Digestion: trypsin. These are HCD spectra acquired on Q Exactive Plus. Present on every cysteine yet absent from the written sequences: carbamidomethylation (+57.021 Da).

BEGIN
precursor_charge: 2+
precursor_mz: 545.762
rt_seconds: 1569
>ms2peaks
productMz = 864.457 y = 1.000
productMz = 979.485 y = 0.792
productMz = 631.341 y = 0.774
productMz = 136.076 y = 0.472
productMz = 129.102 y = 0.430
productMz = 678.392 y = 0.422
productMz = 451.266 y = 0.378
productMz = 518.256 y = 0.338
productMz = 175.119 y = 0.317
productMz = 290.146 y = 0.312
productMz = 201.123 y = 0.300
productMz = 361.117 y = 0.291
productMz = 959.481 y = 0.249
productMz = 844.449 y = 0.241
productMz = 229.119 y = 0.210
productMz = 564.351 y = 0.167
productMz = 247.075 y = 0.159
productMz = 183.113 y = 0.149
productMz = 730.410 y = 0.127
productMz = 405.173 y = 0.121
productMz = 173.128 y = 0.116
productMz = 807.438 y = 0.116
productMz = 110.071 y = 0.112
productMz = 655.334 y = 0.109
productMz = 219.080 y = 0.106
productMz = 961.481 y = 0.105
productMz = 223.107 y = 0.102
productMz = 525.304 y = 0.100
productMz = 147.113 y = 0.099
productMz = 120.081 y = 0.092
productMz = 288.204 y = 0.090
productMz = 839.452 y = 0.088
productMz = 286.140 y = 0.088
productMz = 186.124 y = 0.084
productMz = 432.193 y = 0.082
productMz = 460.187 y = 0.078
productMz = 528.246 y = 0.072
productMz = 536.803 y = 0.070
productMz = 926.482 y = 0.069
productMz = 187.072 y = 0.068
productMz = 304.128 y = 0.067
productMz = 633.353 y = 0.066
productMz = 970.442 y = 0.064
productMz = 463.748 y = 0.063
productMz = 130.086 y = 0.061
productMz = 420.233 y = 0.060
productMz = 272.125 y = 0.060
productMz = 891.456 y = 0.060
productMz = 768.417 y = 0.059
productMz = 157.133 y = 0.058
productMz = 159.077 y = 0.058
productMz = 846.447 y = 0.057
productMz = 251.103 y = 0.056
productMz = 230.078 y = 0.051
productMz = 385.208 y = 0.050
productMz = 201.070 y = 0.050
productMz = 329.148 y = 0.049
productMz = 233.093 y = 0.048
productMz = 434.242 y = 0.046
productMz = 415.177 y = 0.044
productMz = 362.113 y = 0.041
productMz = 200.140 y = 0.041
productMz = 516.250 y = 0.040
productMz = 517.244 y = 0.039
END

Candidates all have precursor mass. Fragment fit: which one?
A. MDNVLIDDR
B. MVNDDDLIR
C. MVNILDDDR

MDNVLIDDR, listed as A. b and y ions matched in the spectrum: 11 for A, 5 for B and 4 for C.

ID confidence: 99%
Peaks accounted for:
175.119 → y1
219.080 → a2
247.075 → b2
290.146 → y2
329.148 → int DNV
361.117 → b3
405.173 → y3
432.193 → a4
460.187 → b4
518.256 → y4
631.341 → y5
730.410 → y6
844.449 → y7
959.481 → y8